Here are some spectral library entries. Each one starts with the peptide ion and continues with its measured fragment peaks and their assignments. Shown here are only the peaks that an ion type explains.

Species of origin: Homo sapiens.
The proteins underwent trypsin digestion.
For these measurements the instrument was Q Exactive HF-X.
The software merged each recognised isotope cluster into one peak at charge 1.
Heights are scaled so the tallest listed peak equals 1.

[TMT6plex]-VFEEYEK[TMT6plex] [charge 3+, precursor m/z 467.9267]
102.05(0.293) (imm E)
120.08(0.153) (imm F)
136.08(1.000) (imm Y)
230.17(0.812) (intact tag)
244.16(0.055) (y2-H2O++)
301.24(0.149) (a1)
329.24(0.430) (b1)
376.28(0.971) (y1)
448.31(0.054) (a2)
476.31(0.400) (b2)
487.31(0.264) (y2-H2O)
505.32(0.513) (y2)
577.36(0.148) (a3)
605.35(0.503) (b3)
668.38(0.128) (y3)
706.40(0.158) (a4)
734.39(0.384) (b4)
Confidence: secure

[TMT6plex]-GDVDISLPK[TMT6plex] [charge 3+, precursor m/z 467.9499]
173.13(0.033) (internal IS-CO)
183.11(0.033) (internal IS-H2O)
201.12(0.034) (internal IS)
230.17(0.260) (intact tag)
237.17(0.268) (y2++)
287.19(0.019) (b1)
376.28(0.436) (y1)
402.22(0.172) (b2)
473.29(0.022) (a3)
473.33(0.982) (y2)
501.29(0.145) (b3)
586.41(0.026) (y3)
616.31(1.000) (b4)
673.45(0.024) (y4)
701.40(0.027) (a5)
729.40(0.130) (b5)
788.44(0.044) (a6)
798.42(0.351) (b6-H2O)
816.43(0.146) (b6)
Confidence: secure

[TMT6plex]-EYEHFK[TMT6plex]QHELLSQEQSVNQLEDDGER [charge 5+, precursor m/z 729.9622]
101.07(0.143) (imm Q)
102.05(0.060) (imm E)
110.07(0.058) (imm H)
120.08(0.074) (imm F)
136.08(0.106) (imm Y)
175.12(0.151) (y1)
198.09(0.075) (internal SQ-H2O)
216.10(0.075) (internal SQ)
230.17(0.273) (intact tag)
243.11(0.084) (internal NQ)
361.18(0.414) (y3)
476.21(0.196) (y4)
591.24(0.184) (y5)
651.32(0.058) (b3)
702.27(0.057) (y6-H2O)
710.05(0.086) (b13+++)
720.28(0.368) (y6)
788.38(0.069) (b4)
833.36(0.248) (y7)
961.42(0.059) (y8)
1058.44(0.060) (y9-NH3)
1075.47(0.227) (y9)
1292.70(0.135) (b6)
1529.83(0.215) (a8)
1557.82(0.299) (b8)
1658.87(0.154) (a9)
1686.86(1.000) (b9)
1771.95(0.196) (a10)
1799.95(0.980) (b10)
1885.04(0.162) (a11)
1913.03(0.742) (b11)
1982.05(0.557) (b12-H2O)
2000.07(0.291) (b12)
2110.11(0.344) (b13-H2O)
2229.17(0.086) (a14)
2239.15(0.121) (b14-H2O)
2257.17(0.568) (b14)
2367.21(0.067) (b15-H2O)
2385.23(0.234) (b15)
2454.24(0.369) (b16-H2O)
2472.26(0.090) (b16)
Confidence: secure

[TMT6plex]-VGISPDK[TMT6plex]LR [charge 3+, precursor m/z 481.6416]
112.09(0.027) (imm R-NH3)
158.09(0.047) (y1-NH3)
175.12(0.260) (y1)
230.17(0.708) (intact tag)
288.20(0.025) (y2)
301.24(0.081) (a1)
329.24(0.092) (b1)
386.26(0.210) (b2)
471.35(0.104) (a3)
499.34(0.172) (b3)
570.34(0.042) (internal PDK[TMT6plex])
586.38(0.111) (b4)
645.46(0.359) (y3)
798.46(0.112) (b6)
840.51(0.065) (y5-NH3)
857.54(0.063) (y5)
944.57(0.042) (y6)
1114.68(0.202) (y8)
1155.71(0.133) (b7)
1442.91(1.000) (parent)
Confidence: secure

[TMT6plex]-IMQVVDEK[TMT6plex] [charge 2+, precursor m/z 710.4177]
230.17(1.000) (intact tag)
315.26(0.144) (a1)
343.25(0.205) (b1)
376.28(0.284) (y1)
474.30(0.100) (b2)
505.32(0.234) (y2)
574.36(0.034) (a3)
602.35(0.162) (b3)
620.35(0.078) (y3)
701.42(0.100) (b4)
719.41(0.095) (y4)
800.49(0.045) (b5)
818.48(0.054) (y5)
915.52(0.107) (b6)
946.55(0.028) (y6)
1044.56(0.029) (b7)
1077.58(0.104) (y7)
1419.83(0.598) (parent)
Confidence: secure

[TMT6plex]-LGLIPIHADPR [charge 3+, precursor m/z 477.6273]
110.07(0.270) (imm H)
112.09(0.014) (imm R-NH3)
158.09(0.028) (y1-NH3)
175.12(0.240) (y1)
181.11(0.012) (internal HA-CO)
209.10(0.046) (internal HA)
230.17(0.123) (intact tag)
251.15(0.015) (internal IH)
254.16(0.033) (y2-H2O)
255.15(0.070) (y2-NH3)
272.17(1.000) (y2)
315.26(0.022) (a1)
324.13(0.156) (internal HAD)
343.25(0.047) (b1)
348.20(0.016) (internal PIH)
400.28(0.180) (b2)
485.36(0.140) (a3)
513.36(0.442) (b3)
534.27(0.045) (internal PIHAD)
595.29(0.039) (y5)
598.45(0.060) (a4)
626.44(0.385) (b4)
723.50(0.029) (b5)
805.43(0.028) (y7)
808.59(0.025) (a6)
836.58(0.068) (b6)
Confidence: secure